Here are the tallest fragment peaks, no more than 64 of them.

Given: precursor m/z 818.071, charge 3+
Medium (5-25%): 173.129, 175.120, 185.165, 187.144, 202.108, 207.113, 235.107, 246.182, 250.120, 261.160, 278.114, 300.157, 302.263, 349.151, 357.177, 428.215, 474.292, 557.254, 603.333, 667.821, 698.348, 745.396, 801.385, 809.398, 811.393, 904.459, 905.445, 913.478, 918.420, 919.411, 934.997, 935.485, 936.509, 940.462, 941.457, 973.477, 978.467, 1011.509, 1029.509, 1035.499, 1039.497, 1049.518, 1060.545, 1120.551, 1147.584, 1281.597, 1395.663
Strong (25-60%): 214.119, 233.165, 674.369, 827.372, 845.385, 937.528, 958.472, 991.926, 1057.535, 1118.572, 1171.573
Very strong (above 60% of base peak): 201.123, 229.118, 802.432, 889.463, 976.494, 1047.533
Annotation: y2 at 246.182, y3²⁺ at 173.129, y4 at 474.292, y5 at 603.333, y6 at 674.369, y8 at 802.432, y9 at 889.463, y10 at 976.494, y11 at 1047.533, y12 at 1118.572, y14 at 1395.663, y14²⁺ at 698.348, b2 at 229.118, b3 at 300.157, b4 at 357.177, b5 at 428.215, b9 at 845.385, b10 at 958.472, b11 at 1057.535, b12 at 1171.573, y11-H2O at 1029.509, b9-H2O at 827.372, b10-H2O at 940.462, a2 at 201.123, int YA-CO at 207.113, int VN at 214.119, int YA at 235.107, int NY-CO at 250.120, int NY at 278.114, int NYA at 349.151
Proposed peptides:
#1 DLAGAGC(pam)SVIVNYAASSGAAEEVVK [0.70]
#2 anything else [0.30]

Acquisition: The sample originates from Ectocarpus siliculosus. The sample: strain: Ec32; material: histones from isolated nuclei; extract: acid-extracted histones, SDS-PAGE gel band, protease digest. The protease here was trypsin. MS2 spectra: HCD, acquired on Q Exactive HF-X.